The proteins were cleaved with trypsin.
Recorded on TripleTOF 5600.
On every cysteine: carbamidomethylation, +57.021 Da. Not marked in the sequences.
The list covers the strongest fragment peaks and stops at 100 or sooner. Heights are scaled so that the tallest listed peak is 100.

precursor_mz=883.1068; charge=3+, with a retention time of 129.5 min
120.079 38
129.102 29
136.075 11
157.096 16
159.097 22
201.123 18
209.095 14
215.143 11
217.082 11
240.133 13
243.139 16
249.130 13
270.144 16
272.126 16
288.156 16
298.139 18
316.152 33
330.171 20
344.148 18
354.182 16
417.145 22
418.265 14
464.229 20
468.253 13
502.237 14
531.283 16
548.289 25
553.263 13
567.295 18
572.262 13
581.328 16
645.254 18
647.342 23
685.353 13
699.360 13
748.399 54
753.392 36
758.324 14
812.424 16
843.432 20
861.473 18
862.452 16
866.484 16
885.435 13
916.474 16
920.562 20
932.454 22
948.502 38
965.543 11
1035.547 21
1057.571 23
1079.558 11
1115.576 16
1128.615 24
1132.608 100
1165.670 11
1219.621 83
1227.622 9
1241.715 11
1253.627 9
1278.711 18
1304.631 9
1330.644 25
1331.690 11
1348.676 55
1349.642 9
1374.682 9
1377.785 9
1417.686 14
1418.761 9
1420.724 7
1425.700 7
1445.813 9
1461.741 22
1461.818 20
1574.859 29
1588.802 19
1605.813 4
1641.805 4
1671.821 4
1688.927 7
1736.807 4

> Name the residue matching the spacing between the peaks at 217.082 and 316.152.
They sit 99.070 apart, and that matches valine (V) (residue mass 99.068).

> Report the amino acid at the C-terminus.
It is arginine (R).

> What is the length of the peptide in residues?
24 residues long.

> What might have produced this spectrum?
(+42.01)-SSVWDDLDLLLESPSSLTVNSTAR
P(correct): 99%

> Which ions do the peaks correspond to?
int(SL) at 201.123, b2 at 217.082, int(SPS) at 272.126, a3 at 288.156, b3-H2O at 298.139, b3 at 316.152, y3-NH3 at 330.171, int(DDL) at 344.148, int(WDD) at 417.145, b4 at 502.237, y5 at 548.289, y6 at 647.342, y7 at 748.399, y8 at 861.473, y9 at 948.502, y10 at 1035.547, y11-NH3 at 1115.576, y11 at 1132.608, y12 at 1219.621, y13-H2O at 1330.644, y13 at 1348.676, y14 at 1461.741, y15 at 1574.859

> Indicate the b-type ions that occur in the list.
b2, b3 and b4.

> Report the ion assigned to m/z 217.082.
At m/z 217.082 the ion is b2, which denotes the first 2 residues (SS), charge 1+.

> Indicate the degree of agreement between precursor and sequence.
By calculation the m/z is 883.1081, which means an error of -1.5 ppm.

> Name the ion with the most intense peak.
Ion y11 is the peak at m/z 1132.608: the last 11 residues (PSSLTVNSTAR), charge 1+.